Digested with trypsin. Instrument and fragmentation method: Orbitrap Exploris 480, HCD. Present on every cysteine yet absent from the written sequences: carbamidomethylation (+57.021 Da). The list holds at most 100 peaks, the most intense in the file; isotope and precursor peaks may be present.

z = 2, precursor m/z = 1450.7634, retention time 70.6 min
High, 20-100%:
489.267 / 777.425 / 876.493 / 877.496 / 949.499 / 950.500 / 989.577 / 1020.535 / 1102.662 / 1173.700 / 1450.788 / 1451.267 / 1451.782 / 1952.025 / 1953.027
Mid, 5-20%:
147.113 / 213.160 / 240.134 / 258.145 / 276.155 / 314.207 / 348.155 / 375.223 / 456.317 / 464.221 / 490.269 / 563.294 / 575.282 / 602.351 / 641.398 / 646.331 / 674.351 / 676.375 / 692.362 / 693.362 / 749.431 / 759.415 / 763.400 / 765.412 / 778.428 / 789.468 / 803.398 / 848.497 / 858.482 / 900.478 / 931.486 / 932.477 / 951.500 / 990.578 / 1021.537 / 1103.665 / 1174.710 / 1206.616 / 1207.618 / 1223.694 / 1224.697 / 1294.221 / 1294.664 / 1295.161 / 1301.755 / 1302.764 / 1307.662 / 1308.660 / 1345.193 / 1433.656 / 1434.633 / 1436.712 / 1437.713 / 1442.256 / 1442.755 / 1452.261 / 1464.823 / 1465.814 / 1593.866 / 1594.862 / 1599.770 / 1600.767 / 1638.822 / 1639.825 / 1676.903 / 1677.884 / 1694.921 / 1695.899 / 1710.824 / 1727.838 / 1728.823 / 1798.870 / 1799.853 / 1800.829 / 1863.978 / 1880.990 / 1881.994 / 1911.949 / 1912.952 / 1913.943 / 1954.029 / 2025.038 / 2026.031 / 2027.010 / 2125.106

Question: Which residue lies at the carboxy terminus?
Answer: Lysine, written K.

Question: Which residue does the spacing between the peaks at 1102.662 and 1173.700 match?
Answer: They sit 71.038 apart, and that matches alanine (A) (residue mass 71.037).

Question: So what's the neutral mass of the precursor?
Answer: It is 2899.512 Da, since (m/z − 1.00728) × 2 gives that value.

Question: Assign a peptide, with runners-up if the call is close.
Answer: VLTPAASHVILAQYETWAPSYLNVEK
Confidence: confident

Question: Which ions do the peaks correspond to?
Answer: 147.113 y1, 213.160 b2, 240.134 internal PAA, 258.145 y2-H2O, 276.155 y2, 314.207 b3, 348.155 internal PSY, 375.223 y3, 489.267 y4, 490.269 internal YLNV, 563.294 internal PAASHV, 575.282 internal PSYLN, 602.351 y5, 674.351 internal PSYLNV, 749.431 a8, 759.415 b8-H2O, 765.412 y6, 777.425 b8, 778.428 b8 13C, 848.497 a9, 858.482 b9-H2O, 876.493 b9, 877.496 b9 13C, 931.486 y8-H2O, 932.477 y8-NH3, 949.499 y8, 950.500 y8 13C, 951.500 y8 13C2, 989.577 b10, 990.578 b10 13C, 1020.535 y9, 1021.537 y9 13C, 1102.662 b11, 1103.665 b11 13C, 1173.700 b12, 1174.710 b12 13C, 1206.616 y10, 1207.618 y10 13C, 1301.755 b13, 1302.764 b13 13C, 1307.662 y11, 1308.660 y11 13C, 1436.712 y12, 1437.713 y12 13C, 1442.256 parent-NH3^2, 1442.755 parent-NH3^2 13C, 1464.823 b14, 1465.814 b14 13C, 1593.866 b15, 1594.862 b15 13C, 1599.770 y13, 1600.767 y13 13C, 1676.903 b16-H2O, 1677.884 b16-NH3, 1694.921 b16, 1727.838 y14, 1798.870 y15, 1863.978 b17-NH3, 1880.990 b17, 1881.994 b17 13C, 1911.949 y16, 1912.952 y16 13C, 1913.943 y16 13C2, 1952.025 b18, 1953.027 b18 13C, 1954.029 b18 13C2, 2025.038 y17, 2026.031 y17 13C